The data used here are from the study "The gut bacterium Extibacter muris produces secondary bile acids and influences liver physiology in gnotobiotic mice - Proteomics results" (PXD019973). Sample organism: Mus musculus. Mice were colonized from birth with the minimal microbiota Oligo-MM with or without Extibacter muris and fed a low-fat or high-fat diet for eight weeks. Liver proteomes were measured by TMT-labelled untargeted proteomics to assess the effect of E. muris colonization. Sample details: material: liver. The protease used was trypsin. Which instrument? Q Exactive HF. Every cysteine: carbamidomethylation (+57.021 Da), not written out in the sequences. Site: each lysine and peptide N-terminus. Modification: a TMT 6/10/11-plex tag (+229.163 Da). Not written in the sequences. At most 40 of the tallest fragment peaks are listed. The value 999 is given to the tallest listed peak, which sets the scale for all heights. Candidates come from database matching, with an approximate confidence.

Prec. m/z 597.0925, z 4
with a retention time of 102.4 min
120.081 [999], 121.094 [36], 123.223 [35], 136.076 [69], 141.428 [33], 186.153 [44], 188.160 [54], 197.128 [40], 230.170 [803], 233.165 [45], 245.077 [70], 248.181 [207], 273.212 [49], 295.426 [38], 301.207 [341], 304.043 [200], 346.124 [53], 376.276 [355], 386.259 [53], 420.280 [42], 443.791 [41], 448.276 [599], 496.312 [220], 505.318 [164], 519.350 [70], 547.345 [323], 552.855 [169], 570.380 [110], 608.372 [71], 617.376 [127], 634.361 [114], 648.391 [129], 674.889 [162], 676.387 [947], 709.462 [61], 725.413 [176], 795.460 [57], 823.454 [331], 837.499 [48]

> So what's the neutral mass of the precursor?
2384.341 Da, calculated as (m/z − 1.00728) × 4.

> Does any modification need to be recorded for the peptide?
No, none.

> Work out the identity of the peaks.
- 376.276: y1
- 505.318: y2
- 634.361: y3
- 496.312: y4^2
- 552.855: y5^2
- 617.376: y6^2
- 674.889: y7^2
- 725.413: y8^2
- 301.207: b1
- 448.276: b2
- 547.345: b3
- 676.387: b4
- 823.454: b5
- 608.372: y6-H2O^2
- 273.212: a1
- 420.280: a2
- 519.350: a3
- 648.391: a4
- 795.460: a5
- 245.077: internal-DE
- 346.124: internal-TDE
- 120.081: imm. F
- 230.170: tag ion

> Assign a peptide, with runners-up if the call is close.
AFVEFLTDEIKEEK
Chance of being right: 99%
Not ruled out: none

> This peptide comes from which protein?
Complement component 1 Q subcomponent-binding protein, mitochondrial (C1qbp, O35658), residues 78 to 91.

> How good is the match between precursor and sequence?
Using the theoretical m/z of 597.0935, one obtains an error of -1.6 ppm.

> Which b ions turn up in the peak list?
b1, b2, b3, b4 and b5.